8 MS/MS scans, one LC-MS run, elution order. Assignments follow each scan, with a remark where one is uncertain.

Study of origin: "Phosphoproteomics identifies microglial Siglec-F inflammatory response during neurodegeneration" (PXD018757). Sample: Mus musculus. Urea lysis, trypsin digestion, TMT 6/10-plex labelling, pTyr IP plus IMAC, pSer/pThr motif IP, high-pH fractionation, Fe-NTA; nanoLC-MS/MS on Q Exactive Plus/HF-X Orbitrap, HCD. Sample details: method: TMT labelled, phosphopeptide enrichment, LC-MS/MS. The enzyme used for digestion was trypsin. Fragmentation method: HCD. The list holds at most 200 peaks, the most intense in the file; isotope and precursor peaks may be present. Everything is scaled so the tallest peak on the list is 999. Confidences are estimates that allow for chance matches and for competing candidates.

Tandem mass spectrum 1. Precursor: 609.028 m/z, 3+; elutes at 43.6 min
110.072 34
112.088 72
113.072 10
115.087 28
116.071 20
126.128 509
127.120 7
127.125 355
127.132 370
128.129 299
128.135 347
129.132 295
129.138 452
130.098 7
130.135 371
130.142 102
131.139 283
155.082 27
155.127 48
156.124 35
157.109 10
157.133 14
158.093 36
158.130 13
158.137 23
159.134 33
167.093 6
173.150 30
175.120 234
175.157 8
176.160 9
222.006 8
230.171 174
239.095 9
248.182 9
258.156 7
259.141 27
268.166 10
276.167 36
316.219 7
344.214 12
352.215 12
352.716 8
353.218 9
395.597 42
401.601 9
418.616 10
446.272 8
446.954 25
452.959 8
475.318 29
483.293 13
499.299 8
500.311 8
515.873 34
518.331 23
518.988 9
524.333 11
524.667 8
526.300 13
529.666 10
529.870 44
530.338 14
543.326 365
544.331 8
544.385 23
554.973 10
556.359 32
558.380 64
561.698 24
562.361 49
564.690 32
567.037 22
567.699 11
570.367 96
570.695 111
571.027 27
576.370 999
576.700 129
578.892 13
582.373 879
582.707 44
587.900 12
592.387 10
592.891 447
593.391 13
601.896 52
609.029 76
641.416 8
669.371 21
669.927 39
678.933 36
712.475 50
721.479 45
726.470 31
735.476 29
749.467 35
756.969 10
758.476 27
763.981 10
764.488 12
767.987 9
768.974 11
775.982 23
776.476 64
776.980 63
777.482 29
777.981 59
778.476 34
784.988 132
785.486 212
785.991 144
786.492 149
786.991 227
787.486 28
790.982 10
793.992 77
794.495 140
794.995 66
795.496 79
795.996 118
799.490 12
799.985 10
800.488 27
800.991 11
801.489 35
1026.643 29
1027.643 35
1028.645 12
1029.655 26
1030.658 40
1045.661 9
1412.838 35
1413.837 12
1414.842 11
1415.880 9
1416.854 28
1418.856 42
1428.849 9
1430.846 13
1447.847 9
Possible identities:
* [+229.1629]-NK[+229.1629]K[+229.1629]GS[+79.9663]PGLTR (near certain)
Identified fragments: 112.088 imm(R-17), 126.128 reporter, 127.120 reporter, 127.125 reporter, 127.132 reporter, 128.129 reporter, 128.135 reporter, 129.132 reporter, 129.138 reporter, 130.135 reporter, 130.142 reporter, 131.139 reporter, 157.109 y1-18, 158.093 y1-17, 175.120 y1, 230.171 cleaved tag, 258.156 y2-18, 259.141 y2-17, 268.166 int PGL, 276.167 y2, 316.219 a1, 344.214 b1, 446.272 y4, 526.300 y5-17, 529.870 b3^2+, 543.326 y5, 544.331 y5 isotope, 558.380 b4^2+, 576.370 precursor-98^3+, 576.700 precursor-98^3+ isotope, 592.891 b5-98^2+, 593.391 b5-98^2+ isotope, 609.029 precursor^3+, 641.416 b6-98^2+, 669.371 y7-98, 669.927 b7-98^2+, 726.470 b8-98^2+

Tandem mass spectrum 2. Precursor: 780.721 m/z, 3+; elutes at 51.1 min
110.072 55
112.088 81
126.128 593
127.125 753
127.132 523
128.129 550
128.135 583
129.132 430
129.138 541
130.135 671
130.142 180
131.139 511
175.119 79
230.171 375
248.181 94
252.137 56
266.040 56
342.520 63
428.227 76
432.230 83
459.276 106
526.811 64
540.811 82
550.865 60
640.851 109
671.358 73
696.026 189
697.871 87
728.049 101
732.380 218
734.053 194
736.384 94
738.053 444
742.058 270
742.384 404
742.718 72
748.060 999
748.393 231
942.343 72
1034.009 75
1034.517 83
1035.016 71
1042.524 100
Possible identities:
* [+229.1629]-SDK[+229.1629]QYAENYTRPS[+79.9663]SR (toss-up)
* [+229.1629]-SDK[+229.1629]QYAENYTRPSS[+79.9663]R (toss-up)
* [+229.1629]-SDK[+229.1629]QYAENYT[+79.9663]RPSSR (long shot)
* [+229.1629]-SDK[+229.1629]QYAENY[+79.9663]TRPSSR (long shot)
The fragments leave the site open.
Identified fragments for the first candidate: 112.088 imm(R-17), 126.128 reporter, 127.125 reporter, 127.132 reporter, 128.129 reporter, 128.135 reporter, 129.132 reporter, 129.138 reporter, 130.135 reporter, 130.142 reporter, 131.139 reporter, 175.119 y1, 230.171 cleaved tag, 428.227 y4-98, 432.230 b2, 459.276 b4^2+, 540.811 b5^2+, 640.851 b7^2+, 697.871 b8^2+, 748.060 precursor-98^3+, 748.393 precursor-98^3+ isotope

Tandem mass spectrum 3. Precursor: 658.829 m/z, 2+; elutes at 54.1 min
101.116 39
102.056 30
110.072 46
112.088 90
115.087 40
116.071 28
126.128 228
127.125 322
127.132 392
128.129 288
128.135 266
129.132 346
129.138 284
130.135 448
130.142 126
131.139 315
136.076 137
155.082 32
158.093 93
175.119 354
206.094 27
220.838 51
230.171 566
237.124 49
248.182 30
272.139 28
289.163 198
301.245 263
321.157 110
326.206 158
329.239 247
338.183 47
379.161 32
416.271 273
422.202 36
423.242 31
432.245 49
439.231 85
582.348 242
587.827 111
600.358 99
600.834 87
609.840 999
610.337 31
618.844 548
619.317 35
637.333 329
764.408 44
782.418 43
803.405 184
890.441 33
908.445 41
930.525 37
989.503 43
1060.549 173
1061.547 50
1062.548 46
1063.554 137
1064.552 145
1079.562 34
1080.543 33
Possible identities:
* [+229.1629]-VSPS[+79.9663]PTTYR (very likely)
Identified fragments: 112.088 imm(R-17), 126.128 reporter, 127.125 reporter, 127.132 reporter, 128.129 reporter, 128.135 reporter, 129.132 reporter, 129.138 reporter, 130.135 reporter, 130.142 reporter, 131.139 reporter, 136.076 imm(Y), 158.093 y1-17, 175.119 y1, 230.171 cleaved tag, 301.245 a1, 321.157 y2-17, 329.239 b1, 338.183 y2, 416.271 b2, 422.202 y3-17, 439.231 y3, 582.348 b4-98, 609.840 precursor-98^2+, 610.337 precursor-98^2+ isotope, 619.317 y5-18, 637.333 y5, 803.405 y7-98, 890.441 y8-98

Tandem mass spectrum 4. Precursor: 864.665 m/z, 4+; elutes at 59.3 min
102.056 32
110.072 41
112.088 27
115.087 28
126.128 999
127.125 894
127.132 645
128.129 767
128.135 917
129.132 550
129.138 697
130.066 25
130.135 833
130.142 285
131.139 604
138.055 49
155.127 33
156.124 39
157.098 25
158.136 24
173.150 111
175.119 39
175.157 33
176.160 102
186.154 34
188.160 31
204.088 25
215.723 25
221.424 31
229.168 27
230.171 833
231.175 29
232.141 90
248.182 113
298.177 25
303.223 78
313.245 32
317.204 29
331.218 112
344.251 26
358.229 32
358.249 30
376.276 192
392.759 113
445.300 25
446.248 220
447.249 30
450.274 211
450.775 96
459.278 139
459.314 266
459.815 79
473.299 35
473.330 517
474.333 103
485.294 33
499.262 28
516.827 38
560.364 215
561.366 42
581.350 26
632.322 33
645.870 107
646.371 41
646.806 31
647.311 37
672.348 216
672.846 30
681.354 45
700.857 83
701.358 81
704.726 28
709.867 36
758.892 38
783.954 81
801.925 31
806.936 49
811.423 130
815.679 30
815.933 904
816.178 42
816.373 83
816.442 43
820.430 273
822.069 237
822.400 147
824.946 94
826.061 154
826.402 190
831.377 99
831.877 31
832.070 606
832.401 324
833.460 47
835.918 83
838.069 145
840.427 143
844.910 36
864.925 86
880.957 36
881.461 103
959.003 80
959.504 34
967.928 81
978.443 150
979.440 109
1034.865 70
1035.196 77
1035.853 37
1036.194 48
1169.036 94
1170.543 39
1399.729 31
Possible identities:
* [+229.1629]-QK[+229.1629]S[+79.9663]DAEEDGVTGS[+79.9663]QDEEDSK[+229.1629]PK[+229.1629] (very likely)
* [+229.1629]-QK[+229.1629]S[+79.9663]DAEEDGVT[+79.9663]GSQDEEDSK[+229.1629]PK[+229.1629] (long shot)
The fragments leave the site open.
Identified fragments for the first candidate: 102.056 imm(E), 126.128 reporter, 127.125 reporter, 127.132 reporter, 128.129 reporter, 128.135 reporter, 129.132 reporter, 129.138 reporter, 130.135 reporter, 130.142 reporter, 131.139 reporter, 230.171 cleaved tag, 231.175 cleaved tag isotope, 358.229 b1, 358.249 b2^2+, 376.276 y1, 392.759 b3-98^2+, 450.274 b4-98^2+, 450.775 b4-98^2+ isotope, 459.314 y4^2+, 459.815 y4^2+ isotope, 473.330 y2, 474.333 y2 isotope, 499.262 b4^2+, 516.827 y5^2+, 581.350 y6^2+, 645.870 y7^2+, 646.371 y7^2+ isotope, 672.348 b8-98^2+, 672.846 b8-98^2+ isotope, 700.857 b9-98^2+, 701.358 b9-98^2+ isotope, 801.925 y10-98^2+, 880.957 y12-98^2+, 959.003 y14-98^2+, 959.504 y14-98^2+ isotope

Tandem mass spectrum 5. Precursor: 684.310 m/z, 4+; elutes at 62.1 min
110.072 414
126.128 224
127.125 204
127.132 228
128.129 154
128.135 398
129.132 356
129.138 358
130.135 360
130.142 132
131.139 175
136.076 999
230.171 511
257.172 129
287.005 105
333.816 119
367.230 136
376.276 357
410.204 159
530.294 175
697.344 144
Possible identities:
* [+229.1629]-HYYS[+79.9663]GYSSSPEYSSESTHK[+229.1629] (toss-up)
* [+229.1629]-HYYSGYSSS[+79.9663]PEYSSESTHK[+229.1629] (long shot)
The fragments leave the site open.
Identified fragments for the first candidate: 110.072 imm(H), 126.128 reporter, 127.125 reporter, 127.132 reporter, 128.129 reporter, 128.135 reporter, 129.132 reporter, 129.138 reporter, 130.135 reporter, 130.142 reporter, 131.139 reporter, 136.076 imm(Y), 230.171 cleaved tag, 257.172 y2^2+, 367.230 b1, 376.276 y1, 410.204 b5-98^2+, 530.294 b2, 697.344 y10^2+

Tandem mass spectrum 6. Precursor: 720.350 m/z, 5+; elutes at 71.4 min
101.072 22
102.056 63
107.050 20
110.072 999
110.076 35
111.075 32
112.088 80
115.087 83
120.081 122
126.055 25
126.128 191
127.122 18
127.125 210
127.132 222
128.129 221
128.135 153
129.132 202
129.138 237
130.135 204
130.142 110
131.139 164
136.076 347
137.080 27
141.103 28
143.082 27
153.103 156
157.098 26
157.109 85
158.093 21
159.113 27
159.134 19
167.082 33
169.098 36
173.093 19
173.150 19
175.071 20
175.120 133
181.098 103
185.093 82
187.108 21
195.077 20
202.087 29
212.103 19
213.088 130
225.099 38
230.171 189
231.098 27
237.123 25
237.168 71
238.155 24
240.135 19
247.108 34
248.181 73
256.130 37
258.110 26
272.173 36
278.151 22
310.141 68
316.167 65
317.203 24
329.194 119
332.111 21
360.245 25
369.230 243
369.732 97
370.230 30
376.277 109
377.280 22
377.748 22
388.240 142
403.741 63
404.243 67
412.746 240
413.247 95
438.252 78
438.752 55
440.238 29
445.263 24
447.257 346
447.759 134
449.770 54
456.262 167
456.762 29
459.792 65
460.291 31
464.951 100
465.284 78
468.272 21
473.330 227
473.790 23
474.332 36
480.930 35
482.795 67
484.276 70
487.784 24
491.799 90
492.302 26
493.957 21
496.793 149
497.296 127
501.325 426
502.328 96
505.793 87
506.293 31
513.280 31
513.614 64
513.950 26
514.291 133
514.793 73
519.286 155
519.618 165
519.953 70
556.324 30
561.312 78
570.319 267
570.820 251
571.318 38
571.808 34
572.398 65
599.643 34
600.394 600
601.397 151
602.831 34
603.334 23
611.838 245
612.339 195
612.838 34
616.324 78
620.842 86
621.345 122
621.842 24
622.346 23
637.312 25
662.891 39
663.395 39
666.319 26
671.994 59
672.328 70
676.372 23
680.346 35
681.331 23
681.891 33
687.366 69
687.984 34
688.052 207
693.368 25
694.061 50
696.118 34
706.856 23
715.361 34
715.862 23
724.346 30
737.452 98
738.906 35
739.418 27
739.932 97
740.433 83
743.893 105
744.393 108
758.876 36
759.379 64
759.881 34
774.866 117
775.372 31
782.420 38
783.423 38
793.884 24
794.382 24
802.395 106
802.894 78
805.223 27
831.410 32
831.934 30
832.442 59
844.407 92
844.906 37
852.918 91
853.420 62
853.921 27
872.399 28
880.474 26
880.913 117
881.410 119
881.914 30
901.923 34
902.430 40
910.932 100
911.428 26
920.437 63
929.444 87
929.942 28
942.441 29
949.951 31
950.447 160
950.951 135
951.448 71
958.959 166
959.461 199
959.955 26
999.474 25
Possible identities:
* [+229.1629]-SALVHSSVETYT[+79.9663]PPDTSSASEDEGSLRRPGR (long shot)
* [+229.1629]-SALVHSS[+79.9663]VETYTPPDTSSASEDEGSLRRPGR (long shot)
* [+229.1629]-SALVHS[+79.9663]SVETYTPPDTSSASEDEGSLRRPGR (long shot)
* [+229.1629]-SALVHSSVETY[+79.9663]TPPDTSSASEDEGSLRRPGR (long shot)
The fragments leave the site open.
Identified fragments for the first candidate: 102.056 imm(E), 110.072 imm(H), 111.075 imm(H) isotope, 112.088 imm(R-17), 126.128 reporter, 127.122 reporter, 127.125 reporter, 127.132 reporter, 128.129 reporter, 128.135 reporter, 129.132 reporter, 129.138 reporter, 130.135 reporter, 130.142 reporter, 131.139 reporter, 136.076 imm(Y), 137.080 imm(Y) isotope, 157.109 y1-18, 158.093 y1-17, 159.113 int SV-28, 169.098 int SV-18, 175.071 int SS, 175.120 y1, 185.093 int PD-28, 187.108 int SV, 213.088 int PD, 225.099 int HS, 230.171 cleaved tag, 231.098 int ET, 310.141 int PPD, 317.203 b1, 329.194 y3, 332.111 int SED, 360.245 a2, 369.230 b5^2+, 369.732 b5^2+ isotope, 370.230 b5^2+ 2nd isotope, 377.748 y6^2+, 388.240 b2, 403.741 b6-18^2+, 412.746 b6^2+, 413.247 b6^2+ isotope, 447.257 b7-18^2+, 447.759 b7-18^2+ isotope, 449.770 y8^2+, 456.262 b7^2+, 456.762 b7^2+ isotope, 468.272 y4-17, 473.330 a3, 474.332 a3 isotope, 496.793 b8-18^2+, 497.296 b8-18^2+ isotope, 501.325 b3, 502.328 b3 isotope, 505.793 b8^2+, 506.293 b8^2+ isotope, 514.291 y9^2+, 514.793 y9^2+ isotope, 561.312 b9-18^2+, 570.319 b9^2+, 570.820 b9^2+ isotope, 571.318 b9^2+ 2nd isotope, 571.808 y10^2+, 572.398 a4, 600.394 b4, 601.397 b4 isotope, 611.838 b10-18^2+, 612.339 b10-18^2+ isotope, 612.838 b10-18^2+ 2nd isotope, 620.842 b10^2+, 621.345 b10^2+ isotope, 621.842 b10^2+ 2nd isotope, 622.346 b10^2+ 3rd isotope, 671.994 y19^3+, 672.328 y19^3+ isotope, 693.368 b11-18^2+, 706.856 y13-17^2+, 715.361 y13^2+, 715.862 y13^2+ isotope, 737.452 b5, 743.893 b12-98^2+, 744.393 b12-98^2+ isotope, 758.876 y14^2+, 759.379 y14^2+ isotope, 759.881 y14^2+ 2nd isotope, 793.884 y15-17^2+, 794.382 y15-17^2+ isotope, 802.395 y15^2+, 802.894 y15^2+ isotope, 844.407 y16-17^2+, 844.906 y16-17^2+ isotope, 852.918 y16^2+, 853.420 y16^2+ isotope, 853.921 y16^2+ 2nd isotope, 901.923 y17-17^2+, 902.430 y17-17^2+ isotope, 949.951 y18-18^2+, 950.447 y18-17^2+, 950.951 y18-17^2+ isotope, 951.448 y18-17^2+ 2nd isotope, 958.959 y18^2+, 959.461 y18^2+ isotope, 959.955 y18^2+ 2nd isotope

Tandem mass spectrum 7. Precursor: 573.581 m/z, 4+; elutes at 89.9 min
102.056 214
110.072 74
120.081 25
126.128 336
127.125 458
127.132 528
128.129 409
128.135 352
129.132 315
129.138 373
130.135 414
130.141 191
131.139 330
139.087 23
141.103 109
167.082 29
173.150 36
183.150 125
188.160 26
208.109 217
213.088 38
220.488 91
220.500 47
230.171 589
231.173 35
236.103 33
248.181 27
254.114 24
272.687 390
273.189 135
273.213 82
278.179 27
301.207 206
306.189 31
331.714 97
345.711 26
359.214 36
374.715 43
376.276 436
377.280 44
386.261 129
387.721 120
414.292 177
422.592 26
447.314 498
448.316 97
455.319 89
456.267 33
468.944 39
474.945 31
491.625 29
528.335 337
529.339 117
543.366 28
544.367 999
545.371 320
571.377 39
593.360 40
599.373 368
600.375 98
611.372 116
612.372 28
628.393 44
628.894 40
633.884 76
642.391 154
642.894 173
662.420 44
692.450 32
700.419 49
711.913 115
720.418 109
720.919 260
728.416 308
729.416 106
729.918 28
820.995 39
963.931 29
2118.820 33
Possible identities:
* [+229.1629]-ALNAETPK[+229.1629]SS[+79.9663]PLPAK[+229.1629] (very likely)
* [+229.1629]-ALNAETPK[+229.1629]S[+79.9663]SPLPAK[+229.1629] (long shot)
The fragments leave the site open.
Identified fragments for the first candidate: 102.056 imm(E), 126.128 reporter, 127.125 reporter, 127.132 reporter, 128.129 reporter, 128.135 reporter, 129.132 reporter, 129.138 reporter, 130.135 reporter, 130.141 reporter, 131.139 reporter, 230.171 cleaved tag, 231.173 cleaved tag isotope, 272.687 y3^2+, 273.189 y3^2+ isotope, 273.213 a1, 301.207 b1, 376.276 y1, 377.280 y1 isotope, 414.292 b2, 447.314 y2, 448.316 y2 isotope, 455.319 int PK[+229.1629], 528.335 b3, 529.339 b3 isotope, 544.367 y3, 545.371 y3 isotope, 571.377 a4, 599.373 b4, 600.375 b4 isotope, 633.884 b8-17^2+, 642.391 b8^2+, 642.894 b8^2+ isotope, 700.419 a5, 720.418 b10-98^2+, 728.416 b5, 729.416 b5 isotope

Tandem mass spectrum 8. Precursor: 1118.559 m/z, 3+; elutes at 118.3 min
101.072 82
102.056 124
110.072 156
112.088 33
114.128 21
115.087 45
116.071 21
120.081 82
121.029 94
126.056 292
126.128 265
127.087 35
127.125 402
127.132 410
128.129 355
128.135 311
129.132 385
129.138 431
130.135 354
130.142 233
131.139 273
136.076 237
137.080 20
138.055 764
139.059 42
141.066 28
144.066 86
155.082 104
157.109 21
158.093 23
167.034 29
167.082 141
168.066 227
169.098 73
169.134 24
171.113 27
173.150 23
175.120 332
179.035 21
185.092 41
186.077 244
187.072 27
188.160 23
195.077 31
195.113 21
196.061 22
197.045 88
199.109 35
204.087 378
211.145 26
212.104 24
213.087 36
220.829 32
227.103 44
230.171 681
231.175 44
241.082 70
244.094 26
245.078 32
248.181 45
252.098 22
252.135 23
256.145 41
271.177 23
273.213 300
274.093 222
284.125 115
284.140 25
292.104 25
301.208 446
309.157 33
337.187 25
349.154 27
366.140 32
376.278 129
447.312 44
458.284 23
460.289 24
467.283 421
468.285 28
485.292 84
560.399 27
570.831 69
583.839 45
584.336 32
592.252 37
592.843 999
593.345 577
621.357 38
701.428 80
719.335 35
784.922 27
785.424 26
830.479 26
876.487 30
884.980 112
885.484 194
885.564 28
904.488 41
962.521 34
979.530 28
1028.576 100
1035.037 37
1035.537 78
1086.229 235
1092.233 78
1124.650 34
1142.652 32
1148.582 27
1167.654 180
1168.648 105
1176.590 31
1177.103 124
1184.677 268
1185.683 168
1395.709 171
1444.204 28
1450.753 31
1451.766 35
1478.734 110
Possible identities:
* [+229.1629]-APS[+79.9663]PGPWGPEGGADSLTPADPTREGLAATLR (very likely)
Identified fragments: 102.056 imm(E), 112.088 imm(R-17), 126.128 reporter, 127.125 reporter, 127.132 reporter, 128.129 reporter, 128.135 reporter, 129.132 reporter, 129.138 reporter, 130.135 reporter, 130.142 reporter, 131.139 reporter, 157.109 y1-18, 158.093 y1-17, 175.120 y1, 230.171 cleaved tag, 231.175 cleaved tag isotope, 244.094 int EGG, 252.135 int PGP, 271.177 y2-17, 273.213 a1, 284.125 int GPE, 301.208 b1, 460.289 y4, 467.283 b3-98, 468.285 b3-98 isotope, 583.839 y11-18^2+, 584.336 y11-18^2+ isotope, 592.843 y11^2+, 593.345 y11^2+ isotope, 621.357 b5-98, 701.428 y7, 719.335 b5, 784.922 y15^2+, 785.424 y15^2+ isotope, 830.479 y8, 884.980 y17^2+, 885.484 y17^2+ isotope, 904.488 b7-98, 1035.037 y21^2+, 1035.537 y21^2+ isotope, 1167.654 y11-17, 1168.648 y11-17 isotope, 1176.590 y24^2+, 1184.677 y11, 1185.683 y11 isotope